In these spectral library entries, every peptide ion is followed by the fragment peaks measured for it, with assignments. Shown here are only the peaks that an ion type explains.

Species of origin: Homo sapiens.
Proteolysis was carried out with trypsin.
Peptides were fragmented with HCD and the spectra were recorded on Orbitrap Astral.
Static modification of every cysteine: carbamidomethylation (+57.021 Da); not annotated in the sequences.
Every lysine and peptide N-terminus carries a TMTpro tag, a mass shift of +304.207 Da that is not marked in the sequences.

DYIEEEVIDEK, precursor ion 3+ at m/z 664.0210
  201.12  5 "int EV-CO"
  229.12  13 "int EV"
  231.10  7 "int EE-CO"
  241.08  36 "int EE-H2O"
  259.09  48 "int EE"
  305.21  12 "tag ion"
  370.12  9 "int EEE-H2O"
  388.13  6 "int EEE"
  420.24  27 "b1+"
  451.32  66 "y1+"
  555.31  11 "a2+"
  562.35  7 "y2-H2O+"
  580.36  64 "y2+"
  583.30  68 "b2+"
  668.39  15 "a3+"
  677.38  7 "y3-H2O+"
  695.39  93 "y3+"
  696.39  100 "b3+"
  797.44  10 "a4+"
  808.47  29 "y4+"
  825.43  98 "b4+"
  926.48  5 "a5+"
  954.47  69 "b5+"
  1083.52  84 "b6+"
  1182.58  16 "b7+"
Confidence: 99%

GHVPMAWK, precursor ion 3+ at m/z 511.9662
  110.07  27 "imm. H"
  159.09  16 "imm. W"
  201.11  40 "int PM-CO"
  229.10  24 "int PM"
  250.15  33 "b2++"
  299.68  11 "b3++"
  300.14  25 "int PMA"
  305.21  13 "tag ion"
  348.21  10 "b4++"
  362.23  21 "b1+"
  451.32  45 "y1+"
  471.30  19 "a2+"
  499.29  100 "b2+"
  570.37  19 "a3+"
  598.36  18 "b3+"
  637.40  26 "y2+"
  708.43  30 "y3+"
Confidence: 99%

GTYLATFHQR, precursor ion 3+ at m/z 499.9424
  110.07  56 "imm. H"
  136.08  86 "imm. Y"
  286.15  15 "y2-NH3+"
  305.21  24 "tag ion"
  362.24  15 "b1+"
  423.21  15 "y3-NH3+"
  440.24  44 "y3+"
  463.29  68 "b2+"
  587.30  23 "y4+"
  598.35  34 "a3+"
  626.35  89 "b3+"
  688.35  35 "y5+"
  759.39  100 "y6+"
Confidence: 99%

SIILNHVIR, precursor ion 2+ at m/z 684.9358
  110.07  91 "imm. H"
  175.12  83 "y1+"
  305.21  30 "tag ion"
  392.25  30 "b1+"
  491.81  46 "b6++"
  505.33  39 "b2+"
  524.33  31 "y4+"
  618.41  53 "b3+"
  621.34  58 "y5-NH3+"
  638.38  56 "y5+"
  675.93  51 "precursor-H2O++"
  845.54  100 "b5+"
Confidence: 99%